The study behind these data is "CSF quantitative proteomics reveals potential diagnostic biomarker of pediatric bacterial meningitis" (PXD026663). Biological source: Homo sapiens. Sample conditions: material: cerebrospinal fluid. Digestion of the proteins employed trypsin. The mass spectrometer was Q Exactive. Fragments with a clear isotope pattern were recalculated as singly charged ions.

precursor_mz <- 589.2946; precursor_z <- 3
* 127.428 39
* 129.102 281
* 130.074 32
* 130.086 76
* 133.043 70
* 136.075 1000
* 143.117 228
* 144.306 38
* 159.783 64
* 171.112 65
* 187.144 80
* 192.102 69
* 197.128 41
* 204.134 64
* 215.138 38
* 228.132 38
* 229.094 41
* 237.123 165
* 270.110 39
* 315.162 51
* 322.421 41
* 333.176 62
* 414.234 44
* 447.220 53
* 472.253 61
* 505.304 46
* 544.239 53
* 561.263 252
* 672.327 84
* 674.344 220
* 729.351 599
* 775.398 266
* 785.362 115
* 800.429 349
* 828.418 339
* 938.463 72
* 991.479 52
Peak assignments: 333.176 is y2 +E[Carbamidomethyl]K, 447.220 is y3 +N, 561.263 is y4 +N, 674.344 is y5 +L, 775.398 is y6 +T, 938.463 is y7 +Y, 672.327 is b6, 729.351 is b7 +G, 828.418 is b8 +V, 991.479 is b9 +Y, 129.102 is y1-H2O, 130.086 is y1-NH3, 315.162 is y2-H2O, 544.239 is y4-NH3, 800.429 is a8, 187.144 is int(TL-CO), 197.128 is int(TL-H2O), 215.138 is int(TL), 228.132 is int(LN), 229.094 is int(NN), 136.075 is Imm-Y
Candidate: LRTEGDGVYTLNNE[Carbamidomethyl]K, probability 0.70